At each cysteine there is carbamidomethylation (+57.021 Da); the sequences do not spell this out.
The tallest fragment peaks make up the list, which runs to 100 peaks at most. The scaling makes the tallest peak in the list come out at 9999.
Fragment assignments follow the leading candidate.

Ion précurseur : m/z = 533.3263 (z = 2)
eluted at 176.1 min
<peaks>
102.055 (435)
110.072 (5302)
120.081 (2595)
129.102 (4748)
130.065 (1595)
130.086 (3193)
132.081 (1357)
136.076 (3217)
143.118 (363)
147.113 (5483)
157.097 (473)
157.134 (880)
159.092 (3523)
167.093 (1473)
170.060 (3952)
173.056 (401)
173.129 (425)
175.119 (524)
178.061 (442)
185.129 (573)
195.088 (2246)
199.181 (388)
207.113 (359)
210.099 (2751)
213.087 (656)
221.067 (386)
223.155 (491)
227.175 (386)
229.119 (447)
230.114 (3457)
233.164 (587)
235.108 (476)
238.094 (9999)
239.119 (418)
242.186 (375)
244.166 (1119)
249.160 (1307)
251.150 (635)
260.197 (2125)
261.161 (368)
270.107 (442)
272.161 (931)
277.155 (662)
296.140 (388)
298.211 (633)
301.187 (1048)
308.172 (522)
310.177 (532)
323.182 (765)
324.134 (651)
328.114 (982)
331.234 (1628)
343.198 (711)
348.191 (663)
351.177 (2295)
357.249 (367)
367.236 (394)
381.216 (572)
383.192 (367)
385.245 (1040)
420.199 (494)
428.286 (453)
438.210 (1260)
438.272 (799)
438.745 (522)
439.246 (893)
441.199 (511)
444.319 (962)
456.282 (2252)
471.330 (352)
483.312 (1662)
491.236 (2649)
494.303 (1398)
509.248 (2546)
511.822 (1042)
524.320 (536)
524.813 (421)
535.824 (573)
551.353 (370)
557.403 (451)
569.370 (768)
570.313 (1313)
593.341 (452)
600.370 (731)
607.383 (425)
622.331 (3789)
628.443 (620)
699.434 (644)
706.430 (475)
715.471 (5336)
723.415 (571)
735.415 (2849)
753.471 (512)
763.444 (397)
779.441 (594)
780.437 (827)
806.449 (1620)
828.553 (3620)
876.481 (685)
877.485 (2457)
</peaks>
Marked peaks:
- y1+ +K, 147.113
- y2+ +I, 260.197
- y3+ +A, 331.234
- y4+ +L, 444.319
- y5+ +I, 557.403
- y6+ +A, 628.443
- y7+ +S, 715.471
- y8+ +L, 828.553
- y9++ +H, 483.312
- b2+ +[Carbamyl]-GH, 238.094
- b3+ +L, 351.177
- b4+ +S, 438.210
- b5+ +A, 509.248
- b6+ +I, 622.331
- b7+ +L, 735.415
- b8+ +A, 806.449
- y1-H2O+, 129.102
- y1-NH3+, 130.086
- y2-H2O+, 242.186
- b4-H2O+, 420.199
- b5-H2O+, 491.236
- a2+, 210.099
- a3+, 323.182
- p-H2O++, 524.320
- p-NH3++, 524.813
- internal AI-CO, 157.134
- internal AI, 185.129
- internal IL-CO, 199.181
- internal HL-CO, 223.155
- internal IL, 227.175
- internal HL, 251.150
- internal LSA, 272.161
- internal AIL, 298.211
- internal LSAI, 385.245
- imm H, 110.072
Likeliest peptide: [Carbamyl]-GHLSAILAIK (99%)
Formula: C48H84N14O13 | Monoisotopic mass: 1064.6342 Da | Mass error: +3.6 ppm | Intensity explained: 55% | Backbone bonds with an ion: 9 of 9 | Protein: Tumor necrosis factor alpha-induced protein 2 (TNFAIP2, Q03169) | Protein positions: 610-619 | Measured neutral mass: 1064.638 Da | Order not fixed by the main ion series: none

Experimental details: In terms of species, the sample is from Homo sapiens. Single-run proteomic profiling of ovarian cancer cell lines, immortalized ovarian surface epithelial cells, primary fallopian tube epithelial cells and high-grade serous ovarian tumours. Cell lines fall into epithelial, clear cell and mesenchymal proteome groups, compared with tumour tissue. Sample details: material: cell line; strain: KURAMOCHI. Proteins were proteolysed with trypsin. Fragmentation by HCD.